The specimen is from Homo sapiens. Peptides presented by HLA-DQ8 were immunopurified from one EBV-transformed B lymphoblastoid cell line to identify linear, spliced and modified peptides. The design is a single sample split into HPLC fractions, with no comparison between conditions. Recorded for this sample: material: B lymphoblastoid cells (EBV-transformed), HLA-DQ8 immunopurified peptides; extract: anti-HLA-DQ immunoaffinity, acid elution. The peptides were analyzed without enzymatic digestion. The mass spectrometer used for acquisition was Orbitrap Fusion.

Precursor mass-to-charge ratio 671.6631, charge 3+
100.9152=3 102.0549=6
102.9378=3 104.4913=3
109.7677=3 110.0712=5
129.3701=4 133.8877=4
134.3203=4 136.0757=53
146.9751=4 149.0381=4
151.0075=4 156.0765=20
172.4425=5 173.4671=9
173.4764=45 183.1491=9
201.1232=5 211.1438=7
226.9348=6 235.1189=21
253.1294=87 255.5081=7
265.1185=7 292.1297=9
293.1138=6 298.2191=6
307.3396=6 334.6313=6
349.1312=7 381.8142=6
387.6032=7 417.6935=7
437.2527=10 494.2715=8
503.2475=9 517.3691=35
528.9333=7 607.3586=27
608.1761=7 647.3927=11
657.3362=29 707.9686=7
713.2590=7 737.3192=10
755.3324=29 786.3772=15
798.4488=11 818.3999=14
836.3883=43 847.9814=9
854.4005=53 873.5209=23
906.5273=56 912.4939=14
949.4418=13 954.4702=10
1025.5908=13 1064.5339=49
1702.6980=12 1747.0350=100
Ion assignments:
imm E	102.05
imm H	110.07
imm Y	136.08
y1	156.08
internal PI-CO	183.15
internal VT	201.12
internal PI	211.14
y2-H2O	235.12
y2	253.13
internal YE-CO	265.12
internal GYA	292.13
internal YE	293.11
y4	437.25
internal PIYE	503.25
y6	657.34
b8-H2O	737.32
b8	755.33
y7	786.38
b9-H2O	836.39
b9	854.40
y8	949.44
y18-H2O 2+	954.47
b11	1064.53
Ranked matches:
  SGDGVTHTVPIYEGYALPH: fairly high, 90%
Modifications: none
Formula: C91H133N23O29
Intensity explained: 49%
Cleavages seen: 8 of 18
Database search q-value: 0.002
Neutral mass: 2011.967 Da
Order not shown by the fragments: S1-T8, P10-I11, G14-Y15, A16-L17